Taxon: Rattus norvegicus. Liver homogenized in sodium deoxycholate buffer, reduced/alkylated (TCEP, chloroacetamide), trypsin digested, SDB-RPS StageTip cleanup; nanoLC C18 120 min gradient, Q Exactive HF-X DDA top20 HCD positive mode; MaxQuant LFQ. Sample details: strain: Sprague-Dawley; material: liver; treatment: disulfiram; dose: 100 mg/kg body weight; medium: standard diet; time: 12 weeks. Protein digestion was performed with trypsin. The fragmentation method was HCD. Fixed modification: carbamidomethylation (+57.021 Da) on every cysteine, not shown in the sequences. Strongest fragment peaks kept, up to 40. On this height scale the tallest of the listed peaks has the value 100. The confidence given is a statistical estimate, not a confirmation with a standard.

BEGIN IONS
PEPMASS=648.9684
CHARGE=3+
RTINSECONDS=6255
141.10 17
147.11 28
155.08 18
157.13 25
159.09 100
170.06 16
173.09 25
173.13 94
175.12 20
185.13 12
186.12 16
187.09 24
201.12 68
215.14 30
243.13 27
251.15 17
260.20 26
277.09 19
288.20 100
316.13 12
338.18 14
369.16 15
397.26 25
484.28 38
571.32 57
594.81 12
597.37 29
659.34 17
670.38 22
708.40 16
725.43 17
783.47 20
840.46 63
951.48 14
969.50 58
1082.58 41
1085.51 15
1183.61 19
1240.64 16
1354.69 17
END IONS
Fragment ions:
imm W: 159.09
a_2: 173.09
y_1: 175.12
y_2: 288.20
b_3-H2O: 369.16
y_5: 571.32
y_6: 670.38
y_7: 783.47
Ranked matches:
1. EAWEECGYHLVPADLR 90%
PTMs: only the fixed ones; Calculated mass: 1943.8836 Da; Precursor error: -0.1 ppm; Intensity explained: 29%; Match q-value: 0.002; Protein's organism: Rattus norvegicus; Precursor neutral mass: 1943.883 Da
Another precursor seems to contribute: ISIEM(ox)NGTLEDQLSHLK, charge 3, m/z 648.67; its peaks: y_1 147.11, b_2 201.12, y_2 260.20, y_3 397.26, y_4 484.28, y_5 597.37, y_6 725.43, y_7 840.46, y_8 969.50, y_9 1082.58